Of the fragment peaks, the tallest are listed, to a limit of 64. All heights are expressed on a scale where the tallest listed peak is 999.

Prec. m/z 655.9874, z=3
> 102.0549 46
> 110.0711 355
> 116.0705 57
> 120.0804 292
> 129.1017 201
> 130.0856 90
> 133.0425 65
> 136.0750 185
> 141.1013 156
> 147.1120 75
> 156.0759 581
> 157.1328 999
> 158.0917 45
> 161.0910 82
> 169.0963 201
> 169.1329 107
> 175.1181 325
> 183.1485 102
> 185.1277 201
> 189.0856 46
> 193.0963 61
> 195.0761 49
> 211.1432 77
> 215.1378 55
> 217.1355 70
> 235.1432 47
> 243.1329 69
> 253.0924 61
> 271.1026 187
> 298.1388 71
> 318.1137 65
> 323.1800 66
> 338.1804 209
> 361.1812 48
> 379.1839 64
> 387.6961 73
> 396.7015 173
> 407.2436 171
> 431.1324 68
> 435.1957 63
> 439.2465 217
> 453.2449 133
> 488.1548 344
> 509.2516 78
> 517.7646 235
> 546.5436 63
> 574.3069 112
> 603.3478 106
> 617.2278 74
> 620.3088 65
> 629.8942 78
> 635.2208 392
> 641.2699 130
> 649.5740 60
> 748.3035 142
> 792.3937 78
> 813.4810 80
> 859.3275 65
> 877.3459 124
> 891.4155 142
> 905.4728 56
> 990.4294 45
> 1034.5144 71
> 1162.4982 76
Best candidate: AIPAEHK[Carbamidomethyl]TALELFGC[Carbamidomethyl]DH (weak); else AIPAEH[Carbamidomethyl]KTALELFGC[Carbamidomethyl]DH (very weak)
Localization is not certain.
Fragment matches for the first candidate:
102.0549,Imm-E
110.0711,Imm-H
120.0804,Imm-F
133.0425,Imm-C(cam)
141.1013,internal PA-28
156.0759,y(1)
157.1328,a(2)
169.0963,internal PA
183.1485,internal IP-28
185.1277,b(2)
211.1432,internal IP
215.1378,internal LE-28
243.1329,internal LE
253.0924,y(2)-18
271.1026,y(2)
298.1388,internal PAE
318.1137,y(5)^2
323.1800,internal HK[Carbamidomethyl]
431.1324,y(3)
435.1957,internal PAEH
453.2449,b(8)^2
488.1548,y(4)
620.3088,internal PAEHK[Carbamidomethyl]
635.2208,y(5)
748.3035,y(6)
859.3275,y(7)-18
877.3459,y(7)
891.4155,y(15)^2
905.4728,b(8)
990.4294,y(8)

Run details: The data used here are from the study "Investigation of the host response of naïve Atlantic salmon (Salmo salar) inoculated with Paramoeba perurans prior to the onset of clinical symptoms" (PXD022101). Sample organism: Salmo salar. Conditions of this sample: material: blood serum. Proteolytic enzyme: trypsin. Acquisition details: instrument Q Exactive, fragmentation HCD.